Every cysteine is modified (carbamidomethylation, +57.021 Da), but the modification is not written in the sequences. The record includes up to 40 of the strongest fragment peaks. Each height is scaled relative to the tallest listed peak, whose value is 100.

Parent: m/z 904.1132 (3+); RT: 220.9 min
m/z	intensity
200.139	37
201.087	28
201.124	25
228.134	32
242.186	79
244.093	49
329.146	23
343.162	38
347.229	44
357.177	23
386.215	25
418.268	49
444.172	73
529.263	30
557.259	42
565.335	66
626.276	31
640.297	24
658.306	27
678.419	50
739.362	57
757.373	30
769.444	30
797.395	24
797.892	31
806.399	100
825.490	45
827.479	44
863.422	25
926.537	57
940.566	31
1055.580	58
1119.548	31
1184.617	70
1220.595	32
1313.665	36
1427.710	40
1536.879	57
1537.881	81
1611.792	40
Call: AEQDITVLDNPSNEEETFLFASIK
Probability: 99%
Modified residues: none
Elemental formula: C119H184N28O44
Precursor error: +5.8 ppm
Matched intensity: 75%
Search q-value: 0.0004
Precursor neutral mass: 2709.318 Da
Order not shown by the fragments: A1-E2, L8-D9, P11-S12, S22-K24
Ions assigned: {"201.087": "b2", "201.124": "y4-NH3²⁺", "242.186": "y2-H2O", "244.093": "int QD", "329.146": "b3", "343.162": "int LDN", "347.229": "y3", "357.177": "int QDI", "418.268": "y4", "444.172": "b4", "529.263": "a5", "557.259": "b5", "565.335": "y5", "640.297": "b6-H2O", "658.306": "b6", "678.419": "y6", "739.362": "b7-H2O", "757.373": "b7", "797.395": "y14-H2O²⁺", "797.892": "y14-NH3²⁺", "806.399": "y14²⁺", "825.490": "y7", "863.422": "y15²⁺", "926.537": "y8", "1055.580": "y9", "1184.617": "y10", "1313.665": "y11", "1427.710": "y12", "1611.792": "y14"}

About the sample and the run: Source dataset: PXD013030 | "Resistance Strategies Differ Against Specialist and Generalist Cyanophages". Digestion protease: trypsin. The measurements used Q Exactive as the mass spectrometer and HCD for fragmentation.